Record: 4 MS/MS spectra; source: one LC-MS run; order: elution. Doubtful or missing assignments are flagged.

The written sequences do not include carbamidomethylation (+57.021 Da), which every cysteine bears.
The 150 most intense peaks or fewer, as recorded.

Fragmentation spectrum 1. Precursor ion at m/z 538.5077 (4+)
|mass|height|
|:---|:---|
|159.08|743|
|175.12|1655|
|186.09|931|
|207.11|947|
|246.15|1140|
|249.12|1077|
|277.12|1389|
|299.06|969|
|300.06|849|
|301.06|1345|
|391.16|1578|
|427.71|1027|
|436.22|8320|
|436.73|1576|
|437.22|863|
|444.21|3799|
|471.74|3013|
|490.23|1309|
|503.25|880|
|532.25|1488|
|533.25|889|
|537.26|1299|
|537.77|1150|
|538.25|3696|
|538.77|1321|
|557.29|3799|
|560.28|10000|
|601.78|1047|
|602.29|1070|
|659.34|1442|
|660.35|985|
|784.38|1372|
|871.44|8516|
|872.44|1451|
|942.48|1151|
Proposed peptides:
#1 KGEEITGSFEMAPNKNNER: 90%
Monoisotopic mass: 2150.0062 Da
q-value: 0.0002
Assignments:
y1	175.12
y4	532.25
y7	871.44
y7++	436.22
y8	942.48
y8++	471.74
y10++	601.78
b4	444.21
b5	557.29
y7-NH3++	427.71
b8-H2O	784.38
internal-TG	159.08
internal-FE-CO	249.12
internal-FE	277.12
y7++ M+1	436.73
y4 M+1	533.25
y10++ M+1	602.29
y7 M+1	872.44

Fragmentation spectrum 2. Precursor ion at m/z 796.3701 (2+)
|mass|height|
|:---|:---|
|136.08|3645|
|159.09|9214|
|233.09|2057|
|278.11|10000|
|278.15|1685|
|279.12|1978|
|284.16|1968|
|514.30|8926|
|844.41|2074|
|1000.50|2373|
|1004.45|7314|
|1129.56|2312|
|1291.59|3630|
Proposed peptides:
#1 YNWEQSQLQHMK: 60%
Assignments:
y2	278.15
b2	278.11
Imm-Y	136.08
Imm-W	159.09
b2 M+1	279.12
Likely also present: STISSLCNTDPEIR, charge 2, m/z 796.88; its peaks: y4 514.30, y7 844.41, y8 1004.45, y11 1291.59

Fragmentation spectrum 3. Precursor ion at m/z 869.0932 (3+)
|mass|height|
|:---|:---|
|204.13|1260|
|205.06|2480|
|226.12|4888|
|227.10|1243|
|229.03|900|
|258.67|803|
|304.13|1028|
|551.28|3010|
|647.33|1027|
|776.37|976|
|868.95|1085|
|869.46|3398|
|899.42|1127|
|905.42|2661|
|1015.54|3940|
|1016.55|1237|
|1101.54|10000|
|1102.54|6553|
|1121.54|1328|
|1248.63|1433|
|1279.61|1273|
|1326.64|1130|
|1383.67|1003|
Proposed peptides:
#1 DKSNTLESFVTGPQPVEEADEKGK: 90%
Monoisotopic mass: 2604.2555 Da
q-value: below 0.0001
Assignments:
y2	204.13
y6	647.33
y7	776.37
y8	905.42
y10	1101.54
y10++	551.28
y12	1326.64
y13	1383.67
b10	1121.54
b12	1279.61
b2-H2O	226.12
b2-NH3	227.10
y10 M+1	1102.54

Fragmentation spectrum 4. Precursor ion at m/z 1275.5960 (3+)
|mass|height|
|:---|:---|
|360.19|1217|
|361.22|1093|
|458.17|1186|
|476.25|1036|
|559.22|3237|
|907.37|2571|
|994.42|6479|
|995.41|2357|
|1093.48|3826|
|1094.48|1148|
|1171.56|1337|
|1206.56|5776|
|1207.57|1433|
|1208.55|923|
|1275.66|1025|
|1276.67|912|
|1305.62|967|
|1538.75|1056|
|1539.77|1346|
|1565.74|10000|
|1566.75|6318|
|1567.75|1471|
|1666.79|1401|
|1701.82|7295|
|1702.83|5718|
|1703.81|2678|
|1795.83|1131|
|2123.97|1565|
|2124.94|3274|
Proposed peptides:
#1 ITNMAPAAGHLSSSSLYPACETPYVLVSSDNDDSVR: 90%
Monoisotopic mass: 3823.7669 Da
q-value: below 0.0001
Assignments:
y3	361.22
y4	476.25
y8	907.37
y9	994.42
y10	1093.48
y11	1206.56
y12	1305.62
y14	1565.74
y15	1666.79
y16	1795.83
y19	2123.97
b16	1538.75
b17	1701.82
internal-PYV	360.19
internal-PACE	458.17
internal-PACET	559.22
y9 M+1	995.41
y10 M+1	1094.48
y11 M+1	1207.57
y14 M+1	1566.75
y14 M+2	1567.75
b17 M+1	1702.83

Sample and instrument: Sample source (organism): Caenorhabditis elegans. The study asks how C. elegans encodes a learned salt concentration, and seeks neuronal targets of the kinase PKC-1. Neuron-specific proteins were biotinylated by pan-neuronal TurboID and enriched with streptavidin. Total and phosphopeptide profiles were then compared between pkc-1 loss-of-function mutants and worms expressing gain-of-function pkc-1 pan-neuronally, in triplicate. Conditions of this sample: material: whole animals, neuronal proteins labelled by TurboID; genotype: pan-neuronal pkc-1(A160E) gain of function; pan-neuronal TurboID; time: young adult; extract: streptavidin-enriched proteins, total peptides. Digestion protease: trypsin. Precursors were fragmented using HCD; instrument: Q Exactive HF.